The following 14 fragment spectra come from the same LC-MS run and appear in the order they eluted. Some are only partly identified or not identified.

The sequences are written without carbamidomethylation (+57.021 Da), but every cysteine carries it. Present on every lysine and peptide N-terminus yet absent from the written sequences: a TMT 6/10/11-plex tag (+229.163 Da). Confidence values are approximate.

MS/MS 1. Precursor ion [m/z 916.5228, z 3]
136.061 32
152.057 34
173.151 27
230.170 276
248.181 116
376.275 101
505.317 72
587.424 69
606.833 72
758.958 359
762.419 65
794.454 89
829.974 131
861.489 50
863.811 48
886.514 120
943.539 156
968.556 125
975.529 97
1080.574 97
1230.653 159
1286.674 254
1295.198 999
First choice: KHEDFDKAINVQEEK as its M+1 isotope
Certainty: 99%
Close rivals: none found
Modifications: only the fixed ones
Organism: Homo sapiens
Stretches of unproven order: H2-D4, F5-D6, Q12-E13
Assignments: 230.170: intact tag, 376.275: y1, 505.317: y2, 587.424: b1, 758.958: y9(2+), 762.419: y4, 794.454: b7(2+), 829.974: b8(2+), 861.489: y5, 886.514: b9(2+), 943.539: b10(2+), 968.556: b4, 975.529: y6, 1080.574: y14(2+), 1230.653: b6

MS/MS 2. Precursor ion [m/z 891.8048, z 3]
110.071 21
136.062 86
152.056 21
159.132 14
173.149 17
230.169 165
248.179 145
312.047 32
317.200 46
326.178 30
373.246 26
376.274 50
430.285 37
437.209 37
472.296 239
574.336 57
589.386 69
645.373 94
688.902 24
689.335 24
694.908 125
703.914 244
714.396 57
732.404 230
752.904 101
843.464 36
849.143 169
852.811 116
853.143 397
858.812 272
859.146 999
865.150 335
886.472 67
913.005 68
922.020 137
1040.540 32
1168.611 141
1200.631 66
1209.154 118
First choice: SLGSASPGPGQPPLSS[+79.9663]PTRGGVK as its M+1 isotope
Certainty: 80%
Close rivals: SLGSASPGPGQPPLS[+79.9663]SPTRGGVK as its M+1 isotope, probability 15%
The site of the modification is ambiguous.
Organism: Homo sapiens
Assignments (first sequence): 230.169: intact tag, 317.200: b1, 373.246: y5(2+), 376.274: y1, 430.285: b2, 437.209: internal-PGPGQ, 472.296: y7(2+), 574.336: b4, 589.386: y4, 645.373: b5, 703.914: y12-H3PO4(2+), 714.396: b6-H2O, 732.404: b6, 752.904: y12(2+), 858.812: precursor-H3PO4(3+), 859.146: precursor-H3PO4(3+)+i, 886.472: b8, 922.020: y17-H3PO4(2+), 1168.611: b11

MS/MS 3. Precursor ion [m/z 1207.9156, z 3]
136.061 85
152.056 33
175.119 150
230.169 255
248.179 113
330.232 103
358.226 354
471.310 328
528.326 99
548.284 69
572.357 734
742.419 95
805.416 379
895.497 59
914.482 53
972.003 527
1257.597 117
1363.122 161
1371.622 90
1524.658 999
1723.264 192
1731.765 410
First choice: QLTPPEGSSKSEQDQAENEGEDSAVLMER as its M+2 isotope
Certainty: 80%
Close rivals: QLTPPEGSSKSEQDQAEN[+0.9840]EGEDSAVLMER as its M+1 isotope, probability 5%
The 1 Da shift has two readings: isotope or deamidation.
Assignments (first sequence): 175.119: y1, 230.169: intact tag, 330.232: a1, 358.226: b1, 471.310: b2, 548.284: y4, 572.357: b3, 742.419: b10(2+), 805.416: y7, 895.497: b6, 914.482: b13(2+), 972.003: b14(2+), 1257.597: b19(2+), 1363.122: y23(2+), 1524.658: y26(2+)

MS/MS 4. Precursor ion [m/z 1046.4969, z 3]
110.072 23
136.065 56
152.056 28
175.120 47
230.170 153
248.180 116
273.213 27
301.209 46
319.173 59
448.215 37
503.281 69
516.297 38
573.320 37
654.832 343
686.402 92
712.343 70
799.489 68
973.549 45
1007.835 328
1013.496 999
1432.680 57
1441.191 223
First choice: ASQGLLSSIENSES[+79.9663]DSSEAKEEGSR as its M+2 isotope
Certainty: 40%
Close rivals: ASQGLLSSIENS[+79.9663]ESDSSEAKEEGSR as its M+2 isotope, probability 35%; ASQGLLSSIENSESDS[+79.9663]SEAKEEGSR as its M+2 isotope, probability 5%; ASQGLLSSIENSESDSS[+79.9663]EAKEEGSR as its M+2 isotope, probability 5%
The site of the modification is ambiguous.
Organism: Homo sapiens
Assignments (first sequence): 175.120: y1, 230.170: intact tag, 273.213: a1, 301.209: b1, 319.173: y3, 448.215: y4, 503.281: y7(2+), 516.297: b3, 573.320: b4, 654.832: y10(2+), 686.402: b5, 712.343: y11(2+), 799.489: b6, 973.549: b8

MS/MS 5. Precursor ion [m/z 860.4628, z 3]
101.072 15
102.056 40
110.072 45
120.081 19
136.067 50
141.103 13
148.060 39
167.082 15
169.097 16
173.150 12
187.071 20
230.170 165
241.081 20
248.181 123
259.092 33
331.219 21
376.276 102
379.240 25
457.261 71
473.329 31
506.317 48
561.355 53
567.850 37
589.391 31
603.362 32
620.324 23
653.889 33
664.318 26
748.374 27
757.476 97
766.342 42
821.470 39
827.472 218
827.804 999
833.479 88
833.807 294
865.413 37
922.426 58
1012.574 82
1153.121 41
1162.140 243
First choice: TGS[+79.9663]YGALAEITASKEGQK as its M+1 isotope
Certainty: 98%
Close rivals: none found
Modifications: phosphorylation on S3
Organism: Homo sapiens
Stretches of unproven order: G2-S3, Y4-I10, S13-E15, G16-Q17
Assignments: 101.072: imm(Q), 102.056: imm(E), 230.170: intact tag, 331.219: b1, 376.276: y1, 457.261: b3-H3PO4, 561.355: y3, 567.850: y6(2+), 603.362: y7(2+), 620.324: b4-H3PO4, 653.889: y8(2+), 827.472: precursor-H3PO4(3+), 827.804: precursor-H3PO4(3+)+i, 1012.574: y15(2+)

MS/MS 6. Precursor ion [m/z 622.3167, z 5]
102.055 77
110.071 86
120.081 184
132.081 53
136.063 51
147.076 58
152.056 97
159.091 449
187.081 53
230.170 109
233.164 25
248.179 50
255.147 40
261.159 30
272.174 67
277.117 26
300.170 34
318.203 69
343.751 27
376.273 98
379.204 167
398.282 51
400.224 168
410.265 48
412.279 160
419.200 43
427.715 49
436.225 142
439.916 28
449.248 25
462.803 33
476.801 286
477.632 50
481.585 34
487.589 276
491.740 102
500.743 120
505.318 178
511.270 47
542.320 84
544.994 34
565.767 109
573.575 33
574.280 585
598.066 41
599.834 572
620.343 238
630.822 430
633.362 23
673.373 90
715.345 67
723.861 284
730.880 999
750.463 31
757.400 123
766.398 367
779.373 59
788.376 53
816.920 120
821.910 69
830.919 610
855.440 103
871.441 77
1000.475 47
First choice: VKHEMDFDAEWLFENHDEK as its M+1 isotope
Certainty: 99%
Close rivals: none found
Modifications: only the fixed ones
Organism: Homo sapiens
Stretches of unproven order: V1-K2
Assignments: 102.055: imm(E), 110.071: imm(H), 120.081: imm(F), 159.091: imm(W), 230.170: intact tag, 233.164: internal-LF-CO, 261.159: internal-LF, 272.174: internal-WL-CO, 277.117: internal-FE, 300.170: internal-WL, 318.203: b4(3+), 343.751: b2(2+), 376.273: y1, 379.204: y4(2+), 400.224: b6(3+), 412.279: b3(2+), 427.715: y5-NH3(2+), 436.225: y5(2+), 449.248: b7(3+), 476.801: b4(2+), 487.589: b8(3+), 491.740: y6-H2O(2+), 500.743: y6(2+), 505.318: y2, 511.270: b9(3+), 542.320: b5(2+), 565.767: y7-NH3(2+), 574.280: y7(2+), 599.834: b6(2+), 620.343: y3, 630.822: y8(2+), 673.373: b7(2+), 715.345: y9-NH3(2+), 723.861: y9(2+), 730.880: b8(2+), 757.400: y4, 766.398: b9(2+), 779.373: y10-H2O(2+), 788.376: y10(2+), 821.910: b10-H2O(2+), 830.919: b10(2+), 871.441: y5

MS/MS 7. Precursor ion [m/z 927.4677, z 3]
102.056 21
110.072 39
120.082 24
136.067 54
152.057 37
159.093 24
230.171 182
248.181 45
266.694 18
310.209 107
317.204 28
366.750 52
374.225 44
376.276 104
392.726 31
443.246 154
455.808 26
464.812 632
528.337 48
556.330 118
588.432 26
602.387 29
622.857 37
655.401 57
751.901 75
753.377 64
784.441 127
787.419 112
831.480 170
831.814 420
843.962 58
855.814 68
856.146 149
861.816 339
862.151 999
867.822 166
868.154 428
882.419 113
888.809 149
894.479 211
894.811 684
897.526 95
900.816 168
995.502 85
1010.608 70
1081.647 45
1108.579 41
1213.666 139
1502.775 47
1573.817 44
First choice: SGS[+79.9663]IVELIAGGGSSCS[+79.9663]PVLSRK as its M+1 isotope
Certainty: 80%
Close rivals: SGS[+79.9663]IVELIAGGGSS[+79.9663]CSPVLSRK as its M+1 isotope, probability 15%
The site of the modification is ambiguous.
Organism: Homo sapiens
Assignments (first sequence): 102.056: imm(E), 230.171: intact tag, 266.694: y2(2+), 310.209: y3(2+), 317.204: b1, 366.750: y4(2+), 374.225: b2, 376.276: y1, 443.246: b3-H3PO4, 455.808: y6-H2O(2+), 464.812: y6(2+), 556.330: b4-H3PO4, 602.387: y3-NH3, 622.857: y9-H3PO4(2+), 655.401: b5-H3PO4, 751.901: y13-H3PO4(2+), 753.377: b5, 784.441: b6-H3PO4, 787.419: y14-H3PO4(2+), 843.962: y15-H3PO4(2+), 882.419: b6, 894.479: precursor-H3PO4(3+), 894.811: precursor-H3PO4(3+)+i, 897.526: b7-H3PO4, 995.502: b7, 1010.608: b8-H3PO4, 1081.647: b9-H3PO4, 1108.579: b8

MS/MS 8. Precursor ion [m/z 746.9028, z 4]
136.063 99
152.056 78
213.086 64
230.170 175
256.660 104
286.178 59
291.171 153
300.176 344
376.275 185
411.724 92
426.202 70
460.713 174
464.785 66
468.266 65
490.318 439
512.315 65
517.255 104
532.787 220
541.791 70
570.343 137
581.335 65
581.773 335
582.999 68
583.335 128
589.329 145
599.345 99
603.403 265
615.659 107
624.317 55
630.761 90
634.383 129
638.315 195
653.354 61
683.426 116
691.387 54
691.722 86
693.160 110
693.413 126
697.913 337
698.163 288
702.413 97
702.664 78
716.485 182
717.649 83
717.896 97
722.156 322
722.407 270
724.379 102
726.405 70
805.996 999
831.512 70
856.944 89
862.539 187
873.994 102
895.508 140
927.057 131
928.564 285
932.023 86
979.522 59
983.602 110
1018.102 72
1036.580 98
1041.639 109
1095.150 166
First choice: RGS[+79.9663]SPGS[+79.9663]LEIPKDLPDILNK as its M+1 isotope
Certainty: 65%
Close rivals: RGSS[+79.9663]PGS[+79.9663]LEIPKDLPDILNK as its M+1 isotope, probability 35%
The site of the modification is ambiguous.
Organism: Homo sapiens
Assignments (first sequence): 213.086: internal-PD, 230.170: intact tag, 256.660: b3-H3PO4(2+), 300.176: b4-H3PO4(2+), 376.275: y1, 426.202: b6(2+), 460.713: b7-H3PO4(2+), 464.785: y6(2+), 490.318: y2, 512.315: b3-H3PO4, 517.255: b8-H3PO4(2+), 570.343: internal-PKD, 581.773: b9-H3PO4(2+), 599.345: b4-H3PO4, 603.403: y3, 630.761: b9(2+), 638.315: b10-H3PO4(2+), 683.426: internal-IPKD, 716.485: y4, 722.156: precursor-H3PO4(4+), 722.407: precursor-H3PO4(4+)+i, 805.996: y10(2+), 831.512: y5, 862.539: y11(2+), 895.508: internal-PKDLPD, 927.057: y12(2+), 928.564: y6, 979.522: b14-H3PO4(2+), 983.602: y13(2+), 1041.639: y7, 1095.150: y16-H3PO4(2+)

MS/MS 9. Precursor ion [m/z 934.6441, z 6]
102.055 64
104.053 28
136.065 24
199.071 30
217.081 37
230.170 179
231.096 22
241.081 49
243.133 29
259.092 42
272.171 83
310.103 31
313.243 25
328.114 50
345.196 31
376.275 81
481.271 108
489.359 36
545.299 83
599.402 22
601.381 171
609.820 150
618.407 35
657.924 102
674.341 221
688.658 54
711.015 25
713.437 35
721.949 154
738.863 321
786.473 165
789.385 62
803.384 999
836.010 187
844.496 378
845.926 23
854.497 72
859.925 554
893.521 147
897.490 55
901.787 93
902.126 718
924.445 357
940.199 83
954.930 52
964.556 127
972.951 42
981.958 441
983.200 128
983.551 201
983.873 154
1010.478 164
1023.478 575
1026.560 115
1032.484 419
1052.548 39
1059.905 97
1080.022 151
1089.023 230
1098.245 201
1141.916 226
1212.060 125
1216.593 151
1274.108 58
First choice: DSGKDQEEEEIEDTLMDTEEQEEFKAADVEQLKPEEIK as its M+3 isotope
Certainty: 95%
Close rivals: DSGKDQEEEEIEDTLMDTEEQ[+0.9840]EEFKAADVEQLKPEEIK as its M+2 isotope, probability 5%
The 1 Da shift has two readings: isotope or deamidation.
Modifications: only the fixed ones
Organism: Homo sapiens
Stretches of unproven order: S2-D5, T18-E19, Q21-E22, E23-K25, P34-E35
Assignments (first sequence): 102.055: imm(E), 104.053: imm(M), 199.071: internal-DT-H2O, 217.081: internal-DT, 230.170: intact tag, 231.096: internal-TE, 241.081: internal-EE-H2O, 243.133: internal-EI, 259.092: internal-EE, 345.196: b1, 376.275: y1, 481.271: b5(2+), 489.359: y2, 545.299: b6(2+), 599.402: internal-QLK, 601.381: y6(2+), 609.820: b7(2+), 618.407: y3, 657.924: y7(2+), 674.341: b8(2+), 713.437: y8-NH3(2+), 721.949: y8(2+), 738.863: b9(2+), 786.473: y9(2+), 803.384: b10(2+), 836.010: y10(2+), 844.496: y5, 854.497: y16(3+), 859.925: b11(2+), 893.521: y11(2+), 924.445: b12(2+), 940.199: y18(3+), 964.556: y13(2+), 972.951: b13-H2O(2+), 981.958: b13(2+), 983.200: y19(3+), 1023.478: b14-H2O(2+), 1032.484: b14(2+), 1059.905: y21(3+), 1080.022: b15-H2O(2+), 1089.023: b15(2+), 1098.245: y22(3+), 1141.916: y23(3+), 1212.060: b17(2+)

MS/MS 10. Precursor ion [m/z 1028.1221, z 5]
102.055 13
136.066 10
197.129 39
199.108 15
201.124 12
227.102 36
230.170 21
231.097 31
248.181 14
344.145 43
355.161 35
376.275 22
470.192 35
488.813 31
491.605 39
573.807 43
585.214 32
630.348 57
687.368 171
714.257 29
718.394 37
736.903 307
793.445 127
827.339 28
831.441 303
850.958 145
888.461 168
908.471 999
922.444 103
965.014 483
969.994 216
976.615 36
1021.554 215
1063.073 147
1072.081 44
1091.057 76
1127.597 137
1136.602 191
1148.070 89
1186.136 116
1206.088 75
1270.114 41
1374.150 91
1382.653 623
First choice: EEKDGELNVLDDILTEVPEQDDELYNPESEQDKNEK as its M+1 isotope
Certainty: 98%
Close rivals: none found
Modifications: only the fixed ones
Organism: Homo sapiens
Stretches of unproven order: E1-E6, P18-E19, E23-L24, P27-E28, S29-D32, K33-E35
Assignments: 102.055: imm(E), 197.129: internal-VP, 199.108: internal-PE-CO, 227.102: internal-PE, 230.170: intact tag, 231.097: internal-TE, 344.145: internal-LDD, 355.161: internal-PEQ, 376.275: y1, 470.192: internal-PEQD, 488.813: y4(2+), 573.807: b6(2+), 585.214: internal-PEQDD, 630.348: b7(2+), 687.368: b8(2+), 714.257: internal-PEQDDE, 718.394: y8(2+), 736.903: b9(2+), 793.445: b10(2+), 831.441: y10(2+), 850.958: b11(2+), 888.461: y11(2+), 908.471: b12(2+), 922.444: y19(3+), 965.014: b13(2+), 969.994: y12(2+), 976.615: y4, 1021.554: b14(2+), 1063.073: b15-H2O(2+), 1072.081: b15(2+), 1091.057: y14(2+), 1127.597: b16-H2O(2+), 1136.602: b16(2+), 1186.136: b17(2+), 1206.088: y16(2+), 1270.114: y17(2+), 1374.150: y19-H2O(2+)

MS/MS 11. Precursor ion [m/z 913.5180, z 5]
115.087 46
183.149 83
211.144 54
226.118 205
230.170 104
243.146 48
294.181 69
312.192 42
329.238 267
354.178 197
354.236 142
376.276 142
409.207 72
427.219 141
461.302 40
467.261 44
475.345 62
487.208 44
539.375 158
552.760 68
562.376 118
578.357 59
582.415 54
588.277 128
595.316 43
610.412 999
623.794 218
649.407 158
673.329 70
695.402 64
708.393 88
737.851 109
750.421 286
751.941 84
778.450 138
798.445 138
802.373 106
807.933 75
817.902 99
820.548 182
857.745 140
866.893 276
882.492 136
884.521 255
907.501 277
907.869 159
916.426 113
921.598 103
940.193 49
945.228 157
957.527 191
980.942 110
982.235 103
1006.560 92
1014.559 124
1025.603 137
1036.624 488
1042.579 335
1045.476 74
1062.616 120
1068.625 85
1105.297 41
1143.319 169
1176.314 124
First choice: VPLAPITDPQQLQLS[+79.9663]PLKGLSLVDKENTPPALSGTR as its M+2 isotope
Certainty: 85%
Close rivals: something unlisted, probability 15%
Modifications: phosphorylation on S15
Organism: Homo sapiens
Stretches of unproven order: P2-L3, P5-I6, P9-L14, P16-K18, G19-L20, S21-V23, K25-T28, P29-R36
Assignments: 230.170: intact tag, 294.181: internal-PIT-H2O, 312.192: internal-PIT, 329.238: b1, 354.178: internal-PQQ, 427.219: internal-PITD, 467.261: internal-PQQL, 539.375: b3, 582.415: a4, 595.316: internal-PQQLQ, 610.412: b4, 750.421: y12(2+), 798.445: y8, 807.933: y13(2+), 820.548: b6, 884.521: y21(3+), 921.598: b7, 940.193: y22(3+), 957.527: y16(2+), 1036.624: b8, 1042.579: y18(2+)

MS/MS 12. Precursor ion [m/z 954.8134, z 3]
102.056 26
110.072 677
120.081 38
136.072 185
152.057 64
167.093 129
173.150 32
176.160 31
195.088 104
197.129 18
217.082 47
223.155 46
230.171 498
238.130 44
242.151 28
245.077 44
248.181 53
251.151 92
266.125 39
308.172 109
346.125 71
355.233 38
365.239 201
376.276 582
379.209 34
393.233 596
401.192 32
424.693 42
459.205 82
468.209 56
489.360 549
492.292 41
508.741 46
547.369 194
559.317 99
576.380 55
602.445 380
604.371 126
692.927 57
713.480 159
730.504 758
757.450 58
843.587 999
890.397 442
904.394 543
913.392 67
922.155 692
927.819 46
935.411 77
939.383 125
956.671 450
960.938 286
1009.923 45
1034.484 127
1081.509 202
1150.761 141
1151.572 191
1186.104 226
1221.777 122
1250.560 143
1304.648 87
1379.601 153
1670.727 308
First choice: YPS[+79.9663]CESVTDEYAGHLIQILK as its M+1 isotope
Certainty: 75%
Close rivals: YPSCES[+79.9663]VTDEYAGHLIQILK as its M+1 isotope, probability 20%
The site of the modification is ambiguous.
Organism: Homo sapiens
Assignments (first sequence): 102.056: imm(E), 110.072: imm(H), 167.093: internal-GH-CO, 195.088: internal-GH, 217.082: internal-ES, 223.155: internal-HL-CO, 230.171: intact tag, 242.151: internal-IQ, 245.077: internal-DE, 251.151: internal-HL, 266.125: internal-AGH, 308.172: internal-GHL, 346.125: internal-TDE, 355.233: internal-LIQ, 365.239: a1, 376.276: y1, 379.209: internal-AGHL, 393.233: b1, 489.360: y2, 492.292: internal-HLIQ, 547.369: y7(2+), 602.445: y3, 692.927: y10(2+), 713.480: y4-NH3, 730.504: y4, 757.450: y11(2+), 843.587: y5, 904.394: b14-H3PO4(2+), 935.411: b6-H3PO4, 956.671: y6, 960.938: b15-H3PO4(2+), 1009.923: b15(2+), 1034.484: b7-H3PO4, 1081.509: b17-H3PO4(2+), 1150.761: y8, 1186.104: y19-H3PO4(2+), 1250.560: b9-H3PO4, 1379.601: b10-H3PO4, 1670.727: b13-H3PO4

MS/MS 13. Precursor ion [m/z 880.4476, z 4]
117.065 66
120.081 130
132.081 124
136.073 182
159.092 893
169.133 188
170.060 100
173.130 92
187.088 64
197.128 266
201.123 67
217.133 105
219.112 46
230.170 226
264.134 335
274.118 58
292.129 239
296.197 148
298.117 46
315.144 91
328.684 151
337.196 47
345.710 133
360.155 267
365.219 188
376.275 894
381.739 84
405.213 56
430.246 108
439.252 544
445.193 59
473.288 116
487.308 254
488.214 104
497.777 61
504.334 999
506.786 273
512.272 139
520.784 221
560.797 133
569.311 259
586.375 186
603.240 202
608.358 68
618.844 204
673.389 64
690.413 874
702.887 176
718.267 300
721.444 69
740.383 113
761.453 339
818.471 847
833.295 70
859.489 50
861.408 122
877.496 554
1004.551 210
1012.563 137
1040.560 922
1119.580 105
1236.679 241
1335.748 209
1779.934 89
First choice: IKDY[+79.9663]PVVSIEDPFDQDDWGAWQK
Certainty: 65%
Close rivals: IKDYPVVS[+79.9663]IEDPFDQDDWGAWQK, probability 20%
The site of the modification is ambiguous.
Organism: Homo sapiens
Assignments (first sequence): 120.081: imm(F), 136.073: imm(Y), 159.092: imm(W), 169.133: internal-PV-CO, 173.130: internal-SI-CO, 197.128: internal-PV, 201.123: internal-SI, 230.170: intact tag, 296.197: internal-PVV, 315.144: internal-WQ, 337.196: y3-NH3(2+), 345.710: y3(2+), 360.155: internal-DPF, 376.275: y1, 445.193: internal-SIED, 473.288: internal-KD, 487.308: y2-NH3, 488.214: internal-PFDQ, 504.334: y2, 520.784: b4-H2O(2+), 569.311: b5-H2O(2+), 603.240: internal-PFDQD, 618.844: b6-H2O(2+), 673.389: y3-NH3, 690.413: y3, 718.267: internal-PFDQDD, 761.453: y4, 818.471: y5, 861.408: y12(2+), 1004.551: y6, 1040.560: b4-H2O, 1119.580: y7, 1236.679: b6-H2O, 1335.748: b7-H2O, 1779.934: b11-H2O

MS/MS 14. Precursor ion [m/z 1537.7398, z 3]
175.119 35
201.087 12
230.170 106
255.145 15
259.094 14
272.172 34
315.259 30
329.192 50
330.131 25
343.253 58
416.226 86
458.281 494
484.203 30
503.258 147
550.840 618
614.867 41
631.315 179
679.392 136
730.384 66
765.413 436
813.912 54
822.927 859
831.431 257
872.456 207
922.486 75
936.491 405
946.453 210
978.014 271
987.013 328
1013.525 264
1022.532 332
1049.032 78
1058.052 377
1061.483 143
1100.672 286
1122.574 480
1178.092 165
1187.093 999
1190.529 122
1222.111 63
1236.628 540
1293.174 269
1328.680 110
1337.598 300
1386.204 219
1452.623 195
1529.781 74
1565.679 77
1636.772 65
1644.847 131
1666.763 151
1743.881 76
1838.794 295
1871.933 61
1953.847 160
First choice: LDGKLDQEGDDVQTAAEEVLADGDTLDFEDDTVQSSGPR as its M+2 isotope
Certainty: 99%
Close rivals: none found
Modifications: only the fixed ones
Organism: Homo sapiens
Stretches of unproven order: G3-D6, G9-D10, G23-D24, T25-L26
Assignments: 175.119: y1, 201.087: internal-AE, 230.170: intact tag, 255.145: y2-NH3, 259.094: internal-EE, 272.172: y2, 315.259: a1, 329.192: y3, 330.131: internal-DDV, 343.253: b1, 416.226: y4, 458.281: b2, 503.258: y5, 550.840: b6(2+), 614.867: b7(2+), 631.315: y6, 679.392: b8(2+), 730.384: y7, 765.413: b10(2+), 822.927: b11(2+), 831.431: y8, 872.456: b12(2+), 936.491: b13(2+), 946.453: y9, 978.014: b14-H2O(2+), 987.013: b14(2+), 1013.525: b15-H2O(2+), 1022.532: b15(2+), 1058.052: b16(2+), 1061.483: y10, 1100.672: b6, 1122.574: b17(2+), 1178.092: b18-H2O(2+), 1187.093: b18(2+), 1190.529: y11, 1236.628: b19(2+), 1293.174: b20(2+), 1328.680: b21(2+), 1337.598: y12, 1386.204: b22(2+), 1452.623: y13, 1644.847: b11, 1666.763: y15, 1838.794: y17, 1953.847: y18

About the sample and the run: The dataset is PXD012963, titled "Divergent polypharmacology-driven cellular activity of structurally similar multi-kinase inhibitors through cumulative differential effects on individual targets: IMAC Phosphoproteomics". Taxon: Homo sapiens. The sample: strain: NCI-H1155; material: cells; health: lung cancer cell line; dose: 1 µM; time: 3 h; extract: IMAC phosphopeptide enrichment; tmt channels: DMSO vehicle, foretinib, cabozantinib (duplicates each). Protease used: trypsin. Acquired on Q Exactive.